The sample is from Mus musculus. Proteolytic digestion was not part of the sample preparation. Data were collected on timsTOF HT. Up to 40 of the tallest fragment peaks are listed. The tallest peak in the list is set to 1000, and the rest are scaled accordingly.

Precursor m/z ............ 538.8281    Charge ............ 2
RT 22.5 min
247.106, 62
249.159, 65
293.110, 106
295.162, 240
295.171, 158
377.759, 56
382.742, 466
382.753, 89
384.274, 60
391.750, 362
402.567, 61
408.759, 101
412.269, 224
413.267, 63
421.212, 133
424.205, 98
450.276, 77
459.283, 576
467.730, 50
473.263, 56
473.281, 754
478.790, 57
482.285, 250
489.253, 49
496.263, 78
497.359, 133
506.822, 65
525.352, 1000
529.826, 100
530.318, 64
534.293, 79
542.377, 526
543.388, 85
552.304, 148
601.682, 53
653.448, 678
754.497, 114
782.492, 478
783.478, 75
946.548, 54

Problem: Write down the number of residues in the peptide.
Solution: Length: 9 residues.

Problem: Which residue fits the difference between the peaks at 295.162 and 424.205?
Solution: For a gap of 129.043, the match is glutamate (E), with residue mass 129.043.

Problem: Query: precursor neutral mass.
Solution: Applying (m/z − 1.00728) × 2 yields 1075.642 Da.

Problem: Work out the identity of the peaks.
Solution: 295.162: y2 +YL, 424.205: y3 +E, 552.304: y4 +K, 412.269: b4, 525.352: b5 +L, 653.448: b6 +K, 782.492: b7 +E, 391.750: b7++, 473.281: b8++ +Y, 534.293: y4-H2O, 382.742: b7-H2O++, 384.274: a4, 497.359: a5, 754.497: a7, 529.826: precursor-H2O++, 530.318: precursor-NH3++, 421.212: internal KEY

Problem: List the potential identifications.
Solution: RGVVLKEYL
Probability correct: 0.99

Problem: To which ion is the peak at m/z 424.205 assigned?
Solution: Peak at m/z 424.205, assigned y3: the last 3 residues (EYL), charge 1+.

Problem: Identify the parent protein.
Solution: Chloride channel protein 1 (Clcn1, Q64347), residues 199 to 207; it is shared, with other genes numbering 1.